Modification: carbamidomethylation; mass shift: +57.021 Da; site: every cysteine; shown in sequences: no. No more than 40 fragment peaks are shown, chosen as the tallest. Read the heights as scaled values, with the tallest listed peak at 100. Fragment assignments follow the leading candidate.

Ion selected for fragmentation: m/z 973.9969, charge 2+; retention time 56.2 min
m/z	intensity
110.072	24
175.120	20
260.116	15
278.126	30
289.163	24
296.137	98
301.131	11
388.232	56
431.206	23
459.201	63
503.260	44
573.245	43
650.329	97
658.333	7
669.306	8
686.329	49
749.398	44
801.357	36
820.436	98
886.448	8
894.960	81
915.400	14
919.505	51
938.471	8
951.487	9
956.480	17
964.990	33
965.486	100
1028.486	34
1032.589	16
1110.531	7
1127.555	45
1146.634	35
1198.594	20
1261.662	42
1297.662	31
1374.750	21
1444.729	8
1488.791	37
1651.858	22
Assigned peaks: 175.120 is y1; 289.163 is y2; 388.232 is y3; 503.260 is y4; 650.329 is y5; 749.398 is y6; 820.436 is y7; 919.505 is y8; 1032.589 is y9; 1146.634 is y10; 1261.662 is y11; 1374.750 is y12; 1488.791 is y13; 1651.858 is y14; 894.960 is y15(2+); 938.471 is y16(2+); 296.137 is b3; 459.201 is b4; 573.245 is b5; 686.329 is b6; 801.357 is b7; 915.400 is b8; 1028.486 is b9; 1127.555 is b10; 1198.594 is b11; 1297.662 is b12; 1444.729 is b13; 886.448 is y15-NH3(2+); 278.126 is b3-H2O; 669.306 is b6-NH3; 1110.531 is b10-NH3; 431.206 is a4; 658.333 is a6; 964.990 is precursor-H2O(2+); 965.486 is precursor-NH3(2+); 301.131 is int(HY); 110.072 is imm. H
Possible peptides:
- ASHYNLDNLVAVFDVNR - near certain
Formula: C86H131N25O27
Theoretical neutral mass: 1945.9646 Da
Mass error: +7.5 ppm
Intensity explained: 97%
Backbone bonds with an ion: 16 of 16
Protein: Transketolase-like protein 2 (TKTL2, Q9H0I9)
Protein positions: 171-187
Measured neutral mass: 1945.979 Da
Stretches of unproven order: none

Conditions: The sample material stems from Homo sapiens. Precursor fragmentation: HCD.